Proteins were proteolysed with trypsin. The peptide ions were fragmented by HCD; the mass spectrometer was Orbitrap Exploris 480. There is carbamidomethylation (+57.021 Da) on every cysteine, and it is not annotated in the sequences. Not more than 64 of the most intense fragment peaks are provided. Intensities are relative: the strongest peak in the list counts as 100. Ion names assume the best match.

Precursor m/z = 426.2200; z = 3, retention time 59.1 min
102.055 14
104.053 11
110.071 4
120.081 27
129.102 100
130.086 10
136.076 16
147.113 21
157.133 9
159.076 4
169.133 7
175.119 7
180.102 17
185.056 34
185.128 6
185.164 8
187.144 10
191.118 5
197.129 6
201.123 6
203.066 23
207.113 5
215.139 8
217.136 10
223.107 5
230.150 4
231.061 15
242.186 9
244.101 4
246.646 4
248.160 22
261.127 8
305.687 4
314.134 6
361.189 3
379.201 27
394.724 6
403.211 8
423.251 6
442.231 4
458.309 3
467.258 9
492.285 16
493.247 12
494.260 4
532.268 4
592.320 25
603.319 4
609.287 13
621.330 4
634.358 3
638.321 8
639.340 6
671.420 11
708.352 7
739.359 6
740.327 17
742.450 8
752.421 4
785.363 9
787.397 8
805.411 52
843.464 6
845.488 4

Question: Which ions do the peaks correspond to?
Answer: y1 (147.113), y2 (248.160), y3 (379.201), y4 (492.285), y4^2 (246.646), y5 (621.330), y6 (708.352), y7 (805.411), y7^2 (403.211), y8^2 (467.258), b2 (231.061), b7 (785.363), y1-H2O (129.102), y1-NH3 (130.086), y2-H2O (230.150), y3-H2O (361.189), y5-H2O (603.319), y7-H2O (787.397), a2 (203.066), PSE internal (314.134), KPSE internal (442.231), immonium E (102.055), immonium M (104.053)

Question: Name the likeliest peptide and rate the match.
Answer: DDLKPSEIMTK
Probability correct: 0.99

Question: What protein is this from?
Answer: L-arabinonate dehydratase (araD, B5ZZ34, Rhizobium leguminosarum), residues 250 to 260 (other genes whose proteins hold it: 1).

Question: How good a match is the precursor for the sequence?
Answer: theoretical_mz=426.2200; error=+0.1 ppm.

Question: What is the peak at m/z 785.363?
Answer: It is b7 at m/z 785.363: the first 7 residues (DDLKPSE), charge 1+.